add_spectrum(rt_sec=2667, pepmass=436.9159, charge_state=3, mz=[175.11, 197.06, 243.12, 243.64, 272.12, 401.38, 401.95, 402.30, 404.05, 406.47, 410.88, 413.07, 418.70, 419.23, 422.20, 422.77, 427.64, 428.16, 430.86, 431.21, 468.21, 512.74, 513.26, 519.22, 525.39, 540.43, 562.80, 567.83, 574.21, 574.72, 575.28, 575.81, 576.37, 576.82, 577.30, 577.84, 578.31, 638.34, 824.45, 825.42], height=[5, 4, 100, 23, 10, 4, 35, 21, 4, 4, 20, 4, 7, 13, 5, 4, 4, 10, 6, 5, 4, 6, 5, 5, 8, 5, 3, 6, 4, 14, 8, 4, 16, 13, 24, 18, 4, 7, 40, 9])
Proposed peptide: (+304.21)-YGLADGRPR (confidence 0.99)
Modified residues: a TMTpro tag on the N-terminus | Monoisotopic mass: 1307.7271 Da | Explained intensity: 41% | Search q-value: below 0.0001 | Precursor neutral mass: 1307.726 Da | Residues whose order the peaks leave open: A4-D5
Fragment assignments: {"175.11": "y1", "243.12": "y4(2+)", "272.12": "y2", "428.16": "y3", "468.21": "b1", "519.22": "b7(2+)", "525.39": "b2", "567.83": "b8(2+)", "638.34": "b3", "824.45": "b5", "825.42": "b5+i"}

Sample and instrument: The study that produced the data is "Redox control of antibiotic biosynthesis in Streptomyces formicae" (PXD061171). Taxonomy: Streptomyces formicae. Sample details: material: whole-cell biomass; medium: SFM agar; time: 5 days growth. Protein digestion was performed with trypsin. Fragment spectra were generated by CID and measured on Orbitrap Eclipse. Fragment tolerance: 0.5 m/z.